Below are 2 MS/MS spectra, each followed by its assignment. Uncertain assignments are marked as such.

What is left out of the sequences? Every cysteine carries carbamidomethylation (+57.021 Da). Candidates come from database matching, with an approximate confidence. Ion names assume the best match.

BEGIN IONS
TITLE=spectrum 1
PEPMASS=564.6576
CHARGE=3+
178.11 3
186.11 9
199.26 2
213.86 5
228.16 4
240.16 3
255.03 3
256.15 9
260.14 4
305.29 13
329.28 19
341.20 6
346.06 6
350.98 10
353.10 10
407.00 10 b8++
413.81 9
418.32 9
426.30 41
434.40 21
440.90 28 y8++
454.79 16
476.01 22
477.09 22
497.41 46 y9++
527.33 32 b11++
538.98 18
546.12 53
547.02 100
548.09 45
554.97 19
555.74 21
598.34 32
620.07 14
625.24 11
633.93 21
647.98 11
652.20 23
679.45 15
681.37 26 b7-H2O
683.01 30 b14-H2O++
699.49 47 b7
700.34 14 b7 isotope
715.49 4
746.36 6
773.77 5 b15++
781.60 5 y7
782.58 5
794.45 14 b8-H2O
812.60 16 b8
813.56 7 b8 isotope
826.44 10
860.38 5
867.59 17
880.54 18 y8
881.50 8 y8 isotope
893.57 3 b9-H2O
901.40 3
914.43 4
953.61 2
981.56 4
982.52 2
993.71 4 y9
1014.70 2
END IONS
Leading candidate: PSSISVKLVAAESLYK
Est. probability: 80%

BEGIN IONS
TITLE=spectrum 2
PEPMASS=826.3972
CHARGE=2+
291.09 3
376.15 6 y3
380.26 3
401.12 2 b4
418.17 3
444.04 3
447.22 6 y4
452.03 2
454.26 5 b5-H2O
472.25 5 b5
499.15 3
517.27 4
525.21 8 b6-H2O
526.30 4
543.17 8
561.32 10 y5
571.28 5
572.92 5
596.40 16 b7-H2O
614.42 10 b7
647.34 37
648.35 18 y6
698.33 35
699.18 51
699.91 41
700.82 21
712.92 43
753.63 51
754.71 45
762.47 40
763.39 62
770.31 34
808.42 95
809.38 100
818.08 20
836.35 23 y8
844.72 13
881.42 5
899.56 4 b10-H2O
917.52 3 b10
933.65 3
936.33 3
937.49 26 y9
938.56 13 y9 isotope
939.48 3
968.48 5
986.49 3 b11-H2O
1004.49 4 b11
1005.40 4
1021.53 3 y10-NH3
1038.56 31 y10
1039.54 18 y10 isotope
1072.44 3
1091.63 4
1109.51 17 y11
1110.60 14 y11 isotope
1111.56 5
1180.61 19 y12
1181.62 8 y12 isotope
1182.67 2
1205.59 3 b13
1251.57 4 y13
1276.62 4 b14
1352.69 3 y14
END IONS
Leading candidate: TPTTAAATTTSSNANSR
Est. probability: 99%
Modified residues: none; Monoisotopic mass: 1650.7809 Da; Mass error: -0.6 ppm; Intensity explained: 27%; Stretches of unproven order: T1-T3, N15-R17

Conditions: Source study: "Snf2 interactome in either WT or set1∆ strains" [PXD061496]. Species sampled: Saccharomyces cerevisiae. The study asks whether the histone H3K4 methyltransferase complex SET1C/COMPASS interacts with and methylates the SWI/SNF remodeler subunit Snf2 in vivo. GFP-tagged Snf2 was affinity-purified with GFP nanobodies from wild-type and set1 deletion yeast strains (three biological replicates each, plus untagged controls), and co-purifying proteins and modifications were identified by LC-MS/MS. Digest: trypsin. Spectra were acquired on Orbitrap Fusion. Fragment masses are of low resolution, good to about 0.5 m/z.